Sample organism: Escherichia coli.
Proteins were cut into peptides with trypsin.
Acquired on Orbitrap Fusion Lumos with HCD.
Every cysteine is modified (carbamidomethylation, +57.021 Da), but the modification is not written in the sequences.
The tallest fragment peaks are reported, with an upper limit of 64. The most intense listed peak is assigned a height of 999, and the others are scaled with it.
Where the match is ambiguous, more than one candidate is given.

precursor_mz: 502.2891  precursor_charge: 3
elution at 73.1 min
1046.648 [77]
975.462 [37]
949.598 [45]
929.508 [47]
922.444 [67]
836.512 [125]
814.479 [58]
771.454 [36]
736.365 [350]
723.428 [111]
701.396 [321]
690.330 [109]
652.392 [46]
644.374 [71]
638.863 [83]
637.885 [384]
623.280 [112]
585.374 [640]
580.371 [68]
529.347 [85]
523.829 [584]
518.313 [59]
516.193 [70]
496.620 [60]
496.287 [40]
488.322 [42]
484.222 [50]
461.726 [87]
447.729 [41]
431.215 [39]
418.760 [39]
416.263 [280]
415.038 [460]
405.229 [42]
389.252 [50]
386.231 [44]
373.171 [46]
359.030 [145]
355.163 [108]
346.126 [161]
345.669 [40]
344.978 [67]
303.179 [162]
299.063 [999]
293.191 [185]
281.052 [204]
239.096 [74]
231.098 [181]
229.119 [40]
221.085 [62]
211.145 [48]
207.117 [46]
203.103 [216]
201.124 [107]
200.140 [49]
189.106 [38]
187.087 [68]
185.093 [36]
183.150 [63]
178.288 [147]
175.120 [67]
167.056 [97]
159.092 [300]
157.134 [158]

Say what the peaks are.
175.120 (y1), 203.103 (a2), 231.098 (b2), 346.126 (b3), 418.760 (y7^2), 496.287 (parent-H2O^3), 496.620 (parent-H2O^3+i), 523.829 (y9^2), 580.371 (y10^2), 637.885 (y11^2), 652.392 (y5), 723.428 (y6), 836.512 (y7), 949.598 (y8), 1046.648 (y9)

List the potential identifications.
1. TEDIPLLANHLLR 99%